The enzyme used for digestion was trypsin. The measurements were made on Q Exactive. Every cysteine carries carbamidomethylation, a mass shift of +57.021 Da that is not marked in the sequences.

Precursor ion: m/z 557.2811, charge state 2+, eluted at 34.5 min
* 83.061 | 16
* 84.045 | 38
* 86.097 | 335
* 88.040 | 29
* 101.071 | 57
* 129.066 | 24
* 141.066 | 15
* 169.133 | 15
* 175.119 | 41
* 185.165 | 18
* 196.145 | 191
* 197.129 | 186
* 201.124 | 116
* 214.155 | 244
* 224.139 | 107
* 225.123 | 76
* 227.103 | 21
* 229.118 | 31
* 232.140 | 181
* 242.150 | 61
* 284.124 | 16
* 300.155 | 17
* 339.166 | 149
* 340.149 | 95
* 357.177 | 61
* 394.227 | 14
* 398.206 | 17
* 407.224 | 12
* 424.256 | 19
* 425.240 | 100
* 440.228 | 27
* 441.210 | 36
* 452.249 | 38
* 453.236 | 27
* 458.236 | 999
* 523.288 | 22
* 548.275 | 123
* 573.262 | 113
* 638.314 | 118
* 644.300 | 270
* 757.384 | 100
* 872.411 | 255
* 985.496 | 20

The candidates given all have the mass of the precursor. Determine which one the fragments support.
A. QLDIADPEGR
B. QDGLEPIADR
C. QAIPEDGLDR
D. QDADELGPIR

Choice A (QLDIADPEGR). How many b and y ions match? 10 for A, 3 for B, 2 for C and 2 for D.

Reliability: 99%
Assignments: 175.119 = y1, 232.140 = y2, 458.236 = y4, 573.262 = y5, 644.300 = y6, 757.384 = y7, 872.411 = y8, 985.496 = y9, 242.150 = b2, 357.177 = b3, 440.228 = y4-18, 441.210 = y4-17, 224.139 = b2-18, 225.123 = b2-17, 339.166 = b3-18, 340.149 = b3-17, 452.249 = b4-18, 453.236 = b4-17, 523.288 = b5-18, 638.314 = b6-18, 101.071 = a1, 214.155 = a2, 548.275 = prec-18(2+), 201.124 = internal-LD-28, 227.103 = internal-PE, 229.118 = internal-LD, 284.124 = internal-ADP, 300.155 = internal-DIA, 84.045 = immonium E-18, 86.097 = immonium L/I, 88.040 = immonium D